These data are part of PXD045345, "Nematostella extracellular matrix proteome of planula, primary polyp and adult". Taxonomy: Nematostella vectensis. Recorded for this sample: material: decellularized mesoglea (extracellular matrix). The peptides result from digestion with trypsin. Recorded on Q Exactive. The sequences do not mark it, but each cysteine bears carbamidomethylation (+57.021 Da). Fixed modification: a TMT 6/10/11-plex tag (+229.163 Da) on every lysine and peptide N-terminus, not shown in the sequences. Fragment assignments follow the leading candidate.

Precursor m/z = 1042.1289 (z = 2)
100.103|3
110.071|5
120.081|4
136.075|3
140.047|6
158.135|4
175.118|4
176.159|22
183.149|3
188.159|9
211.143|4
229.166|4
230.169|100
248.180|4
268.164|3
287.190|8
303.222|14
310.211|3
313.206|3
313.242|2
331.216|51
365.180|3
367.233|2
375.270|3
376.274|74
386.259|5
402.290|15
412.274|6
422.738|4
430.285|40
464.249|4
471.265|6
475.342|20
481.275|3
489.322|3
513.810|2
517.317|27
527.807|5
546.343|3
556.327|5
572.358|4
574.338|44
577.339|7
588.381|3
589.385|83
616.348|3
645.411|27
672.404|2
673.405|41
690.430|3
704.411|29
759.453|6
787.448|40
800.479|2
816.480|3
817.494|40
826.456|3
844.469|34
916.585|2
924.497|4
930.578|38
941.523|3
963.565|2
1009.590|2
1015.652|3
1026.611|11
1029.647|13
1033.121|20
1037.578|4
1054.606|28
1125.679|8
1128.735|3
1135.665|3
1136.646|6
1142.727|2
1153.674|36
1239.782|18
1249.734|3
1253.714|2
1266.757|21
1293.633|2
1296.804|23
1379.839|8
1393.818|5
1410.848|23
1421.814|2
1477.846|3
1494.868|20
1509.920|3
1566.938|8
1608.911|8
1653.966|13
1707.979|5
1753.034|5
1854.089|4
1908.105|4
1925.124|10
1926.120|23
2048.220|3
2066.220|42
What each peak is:
mz,ion
376.27,y(1) +K
475.34,y(2) +V
589.39,y(3) +N
704.41,y(4) +D
817.49,y(5) +L
930.58,y(6) +I
1029.65,y(7) +V
1142.73,y(8) +L
1239.78,y(9) +P
1296.80,y(10) +G
1410.85,y(11) +N
1509.92,y(12) +V
1566.94,y(13) +G
1653.97,y(14) +S
1753.03,y(15) +V
331.22,b(1) +T
430.29,b(2) +V
517.32,b(3) +S
574.34,b(4) +G
673.41,b(5) +V
787.45,b(6) +N
844.47,b(7) +G
941.52,b(8) +P
1054.61,b(9) +L
1153.67,b(10) +V
1266.76,b(11) +I
1379.84,b(12) +L
1494.87,b(13) +D
1608.91,b(14) +N
1707.98,b(15) +V
572.36,y(3)-17
1393.82,y(11)-17
412.27,b(2)-18
556.33,b(4)-18
826.46,b(7)-18
924.50,b(8)-17
1037.58,b(9)-17
1135.67,b(10)-18
1136.65,b(10)-17
1249.73,b(11)-17
1477.85,b(13)-17
303.22,a(1)
402.29,a(2)
489.32,a(3)
546.34,a(4)
645.41,a(5)
759.45,a(6)
816.48,a(7)
1026.61,a(9)
1125.68,a(10)
1033.12,precursor-18^2+
183.15,internal PL-28
211.14,internal PL
268.16,internal GPL
310.21,internal PLV
367.23,internal GPLV
230.17,intact tag
Assignment: TVSGVNGPLVILDNVK
How sure: high
Alternative assignments: none in contention
Molecular formula: C88[13C]8H165N21[15N]2O27; Source protein: Vacuolar proton pump subunit B (NEMVEDRAFT_v1g99968, A7S0L1); Neutral mass: 2082.243 Da; Order not fixed by the main ion series: none